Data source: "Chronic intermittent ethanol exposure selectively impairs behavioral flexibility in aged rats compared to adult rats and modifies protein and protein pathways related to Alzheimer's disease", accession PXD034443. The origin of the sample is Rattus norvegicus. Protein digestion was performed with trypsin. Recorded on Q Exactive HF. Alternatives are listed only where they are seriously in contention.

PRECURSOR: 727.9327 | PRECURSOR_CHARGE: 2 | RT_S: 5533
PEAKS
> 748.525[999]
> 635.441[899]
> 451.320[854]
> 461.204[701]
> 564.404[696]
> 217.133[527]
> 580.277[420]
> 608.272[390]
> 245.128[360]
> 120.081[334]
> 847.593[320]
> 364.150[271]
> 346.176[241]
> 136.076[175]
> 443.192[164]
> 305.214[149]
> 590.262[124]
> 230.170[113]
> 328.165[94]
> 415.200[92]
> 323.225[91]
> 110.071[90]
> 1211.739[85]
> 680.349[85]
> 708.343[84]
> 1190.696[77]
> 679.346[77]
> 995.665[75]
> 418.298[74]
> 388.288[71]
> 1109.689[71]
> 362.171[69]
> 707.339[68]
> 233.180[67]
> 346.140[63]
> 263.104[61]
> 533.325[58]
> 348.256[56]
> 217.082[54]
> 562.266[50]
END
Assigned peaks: 451.320 is y1; 564.404 is y2; 635.441 is y3; 748.525 is y4; 847.593 is y5; 1109.689 is y7; 245.128 is b2; 346.176 is b3; 461.204 is b4; 608.272 is b5; 707.339 is b6; 328.165 is b3-H2O; 443.192 is b4-H2O; 590.262 is b5-H2O; 217.133 is a2; 580.277 is a5; 679.346 is a6; 217.082 is int(TD); 263.104 is int(DF); 346.140 is int(FTD-H2O); 362.171 is int(DFV); 364.150 is int(FTD); 120.081 is imm. F; 305.214 is cleaved tag
Shortlist: {"PFTDFVLALK[TMTpro]": 0.99}
PTMs: a TMTpro tag on K10
Elemental formula: C65[13C]7H112N12[15N]2O17
Precursor mass error: +0.2 ppm
Matched intensity: 86%
Bond coverage: 8 of 9
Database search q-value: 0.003
Source protein: Mitochondrial chaperone BCS1 (Bcs1l, A6JVV4)
Species: Rattus norvegicus
Measured neutral mass: 1453.851 Da
Order taken from the database: P1-F2